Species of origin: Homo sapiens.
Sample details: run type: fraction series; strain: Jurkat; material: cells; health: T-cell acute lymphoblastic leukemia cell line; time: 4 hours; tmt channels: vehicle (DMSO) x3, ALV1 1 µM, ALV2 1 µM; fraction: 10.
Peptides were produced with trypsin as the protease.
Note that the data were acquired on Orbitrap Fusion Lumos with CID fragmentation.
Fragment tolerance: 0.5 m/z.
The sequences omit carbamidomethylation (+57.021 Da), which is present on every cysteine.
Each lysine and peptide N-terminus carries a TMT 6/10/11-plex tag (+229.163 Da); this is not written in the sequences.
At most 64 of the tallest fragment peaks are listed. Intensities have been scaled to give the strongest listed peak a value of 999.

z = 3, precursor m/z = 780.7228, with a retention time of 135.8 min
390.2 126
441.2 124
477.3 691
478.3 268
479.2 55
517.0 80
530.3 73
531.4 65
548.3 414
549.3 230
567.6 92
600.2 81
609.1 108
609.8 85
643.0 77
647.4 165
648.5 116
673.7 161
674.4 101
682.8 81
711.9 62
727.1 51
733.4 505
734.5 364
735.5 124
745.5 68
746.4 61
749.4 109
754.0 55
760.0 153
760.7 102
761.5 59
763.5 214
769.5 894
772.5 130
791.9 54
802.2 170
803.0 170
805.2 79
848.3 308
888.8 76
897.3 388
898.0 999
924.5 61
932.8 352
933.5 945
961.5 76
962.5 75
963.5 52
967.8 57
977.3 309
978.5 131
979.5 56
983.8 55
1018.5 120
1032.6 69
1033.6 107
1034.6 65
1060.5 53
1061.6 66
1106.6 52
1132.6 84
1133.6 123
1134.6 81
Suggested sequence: EFQVPMATTEGCLVASTNR
Estimated confidence: firm, 99%
Modifications: only the fixed ones; Formula: C96[13C]4H163N26[15N]O33S2; Bond coverage: 9 of 18; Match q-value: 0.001; Protein match: 3-hydroxy-3-methylglutaryl-coenzyme A reductase (HMGCR, P04035); Residues: 550-568; Organism: Homo sapiens; Order taken from the database: E1-V4, P5-M6, E10-L13, T17-R19
Fragment matches: 933.5 -> a6 | 477.3 -> y4 | 733.4 -> b4 | 548.3 -> y5 | 897.3 -> b14^2 | 932.8 -> b15^2 | 478.3 -> y4 iso1 | 647.4 -> y6 | 390.2 -> y3 | 1133.6 -> b8 | 1134.6 -> b8 iso1 | 517.0 -> b7^2 | 961.5 -> b6 | 530.3 -> y5-H2O | 1032.6 -> b7 | 1106.6 -> y10